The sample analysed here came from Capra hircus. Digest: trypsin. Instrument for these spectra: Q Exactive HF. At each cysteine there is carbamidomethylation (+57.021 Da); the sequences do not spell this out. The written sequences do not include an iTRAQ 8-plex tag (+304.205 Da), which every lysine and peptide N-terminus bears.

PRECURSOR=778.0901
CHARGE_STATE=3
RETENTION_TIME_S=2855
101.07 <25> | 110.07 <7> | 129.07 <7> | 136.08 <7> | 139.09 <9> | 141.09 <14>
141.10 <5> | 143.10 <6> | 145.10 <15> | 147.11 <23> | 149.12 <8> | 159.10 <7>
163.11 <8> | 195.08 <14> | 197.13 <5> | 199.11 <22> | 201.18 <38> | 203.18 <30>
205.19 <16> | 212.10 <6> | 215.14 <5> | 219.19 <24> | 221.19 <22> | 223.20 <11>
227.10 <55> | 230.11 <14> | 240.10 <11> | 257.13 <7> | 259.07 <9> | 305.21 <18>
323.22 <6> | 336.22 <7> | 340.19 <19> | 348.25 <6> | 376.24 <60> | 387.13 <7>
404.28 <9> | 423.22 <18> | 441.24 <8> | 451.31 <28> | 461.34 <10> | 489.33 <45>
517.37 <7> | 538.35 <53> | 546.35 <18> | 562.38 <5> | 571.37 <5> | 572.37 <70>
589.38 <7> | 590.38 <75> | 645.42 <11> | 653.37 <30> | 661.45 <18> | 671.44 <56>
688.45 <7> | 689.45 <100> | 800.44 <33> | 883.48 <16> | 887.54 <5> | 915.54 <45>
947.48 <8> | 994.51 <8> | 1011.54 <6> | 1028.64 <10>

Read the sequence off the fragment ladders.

The precursor ion (m/z 778.0901, charge 3+) has a neutral mass of 2331.248 Da.

Beginning at water plus a proton (19.018), read the y ions from the C-terminus:
y1 451.31: +432.29 = K(+304.21)
y2 538.35: +87.04 = S
y3 653.37: +115.02 = D
y4 800.44: +147.07 = F
y5 947.48: +147.04 = M(+15.99)
From the final y ion to the full peptide (MH+): 1384.78 = a gap of unknown composition

The b ions, taken from the N-terminus, build up from a proton (1.007):
b1 376.24: +375.23 = A with the terminal +304.21
b2 489.33: +113.09 = L/I
b3 590.38: +101.05 = T
b4 689.45: +99.07 = V
b6 915.54: +226.09 = a gap that may be E + P (this step gives no order)
b7 1028.64: +113.10 = L/I

b 1028.64 plus y 947.48 differs from the neutral mass plus two protons by 357.14 = a gap of unknown composition

Sequence with mass gaps: ALTV[226.09]L[357.14]M(ox)FDSK. I and L are not distinguished.

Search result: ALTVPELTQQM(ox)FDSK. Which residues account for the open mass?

226.09 = PE (calculated 226.095)
357.14 = TQQ (calculated 357.165)
Whole peptide: calculated 2331.261 Da, measured 2331.248.

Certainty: 0.99
Matched peaks: {"imm. Q": 101.07, "int VP": 197.13, "int PE-CO": 199.11, "int TQ-H2O": 212.10, "int LT": 215.14, "int PE": 227.10, "int TQ": 230.11, "int QQ": 257.13, "cleaved tag": 305.21, "a1": 348.25, "b1": 376.24, "y1": 451.31, "a2": 461.34, "b2": 489.33, "y2": 538.35, "a3": 562.38, "b3-H2O": 572.37, "b3": 590.38, "y3": 653.37, "a4": 661.45, "b4-H2O": 671.44, "b4": 689.45, "y4": 800.44, "y5-CH4SO": 883.48, "a6": 887.54, "b6": 915.54, "y5": 947.48, "y6-CH4SO": 1011.54, "b7": 1028.64}